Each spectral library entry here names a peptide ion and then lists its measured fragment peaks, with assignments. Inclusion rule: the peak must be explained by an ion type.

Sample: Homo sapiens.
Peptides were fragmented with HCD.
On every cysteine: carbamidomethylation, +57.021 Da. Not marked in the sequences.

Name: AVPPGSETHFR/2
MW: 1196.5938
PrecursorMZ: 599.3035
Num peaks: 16
143.12 3 a2
171.11 1 b2
175.12 2 y1
322.19 2 y2
456.72 2 y8-H2O 2+
459.25 1 y3
465.72 30 y8 2+
505.25 3 y9-H2O 2+
514.25 100 y9 2+
560.29 3 y4
689.34 1 y5
776.37 2 y6
833.39 8 y7
913.41 1 y8-NH3
930.44 20 y8
1027.50 6 y9
Match confidence: 99%